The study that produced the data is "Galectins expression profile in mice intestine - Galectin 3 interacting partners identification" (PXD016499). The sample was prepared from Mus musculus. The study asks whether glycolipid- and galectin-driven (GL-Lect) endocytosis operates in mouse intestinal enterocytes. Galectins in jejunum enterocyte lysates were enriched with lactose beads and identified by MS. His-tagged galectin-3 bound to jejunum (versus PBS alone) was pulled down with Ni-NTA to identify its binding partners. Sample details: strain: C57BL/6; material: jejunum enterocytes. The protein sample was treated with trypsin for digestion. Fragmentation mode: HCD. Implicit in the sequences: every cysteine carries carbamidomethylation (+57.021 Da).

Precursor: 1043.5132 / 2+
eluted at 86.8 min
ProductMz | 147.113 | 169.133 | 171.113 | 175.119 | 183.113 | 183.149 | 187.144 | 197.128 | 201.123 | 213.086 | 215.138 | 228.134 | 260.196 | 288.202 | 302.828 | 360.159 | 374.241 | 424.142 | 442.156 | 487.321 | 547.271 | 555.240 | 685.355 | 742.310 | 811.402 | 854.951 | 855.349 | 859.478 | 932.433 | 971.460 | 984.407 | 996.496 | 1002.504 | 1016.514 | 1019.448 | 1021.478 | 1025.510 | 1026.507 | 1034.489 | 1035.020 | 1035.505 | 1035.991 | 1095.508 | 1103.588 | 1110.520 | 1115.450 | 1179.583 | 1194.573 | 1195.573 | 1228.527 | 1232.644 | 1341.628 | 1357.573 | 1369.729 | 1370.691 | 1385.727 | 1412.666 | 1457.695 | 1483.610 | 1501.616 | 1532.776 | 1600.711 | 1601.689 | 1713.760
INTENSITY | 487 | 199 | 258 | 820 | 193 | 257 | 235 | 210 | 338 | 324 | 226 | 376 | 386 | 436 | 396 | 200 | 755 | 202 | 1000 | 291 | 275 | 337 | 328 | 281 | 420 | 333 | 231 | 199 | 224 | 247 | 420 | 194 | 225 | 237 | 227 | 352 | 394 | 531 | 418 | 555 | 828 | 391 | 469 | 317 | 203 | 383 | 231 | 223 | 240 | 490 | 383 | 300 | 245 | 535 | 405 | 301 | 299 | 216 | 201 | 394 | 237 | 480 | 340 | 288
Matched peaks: [(175.119, "y1"), (932.433, "y9"), (1095.508, "y10"), (1194.573, "y11"), (1341.628, "y12"), (1412.666, "y13"), (1034.489, "prec-H2O(2+)"), (1035.020, "prec-NH3(2+)"), (1195.573, "y11 iso1")]
Best candidate: VLAEGGFAFVYEAQDLGSGR, 90%
Elemental formula: C94H140N24O30 | Cleavages seen: 6 of 19 | Taxon: Mus musculus | Residues whose order the peaks leave open: V1-F7, E12-G19